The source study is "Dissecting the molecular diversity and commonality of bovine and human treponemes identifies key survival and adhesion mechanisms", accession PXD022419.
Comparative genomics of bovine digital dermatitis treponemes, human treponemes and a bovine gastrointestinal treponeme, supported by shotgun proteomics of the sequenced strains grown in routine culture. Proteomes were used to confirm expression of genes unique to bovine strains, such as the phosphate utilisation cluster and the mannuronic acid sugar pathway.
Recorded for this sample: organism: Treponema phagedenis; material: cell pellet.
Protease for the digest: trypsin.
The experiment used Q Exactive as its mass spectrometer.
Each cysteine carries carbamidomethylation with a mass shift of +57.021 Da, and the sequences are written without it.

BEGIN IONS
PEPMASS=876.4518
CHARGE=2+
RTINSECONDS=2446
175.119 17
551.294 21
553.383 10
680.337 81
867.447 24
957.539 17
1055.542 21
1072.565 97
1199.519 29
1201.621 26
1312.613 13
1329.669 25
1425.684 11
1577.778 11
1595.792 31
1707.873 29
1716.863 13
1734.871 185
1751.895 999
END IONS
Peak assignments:
- y1 +R, 175.119
- y4 +QFT, 551.294
- y5 +E, 680.337
- y10, 1199.519
- y11 +I, 1312.613
- y12 +I, 1425.684
- y14 +GI, 1595.792
- b5, 553.383
- b9, 957.539
- b10 +D, 1072.565
- b12 +EQ, 1329.669
- b14 +FT, 1577.778
- b10-NH3, 1055.542
- prec-H2O++, 867.447
- prec, 1751.895
Best hit: RGIIISSTEDEQFTR
Certainty: tentative
Other contenders: RGIILSSTEDEQFTR (tentative)
I/L variants: identical fragment masses.
Observed mass: 1750.889 Da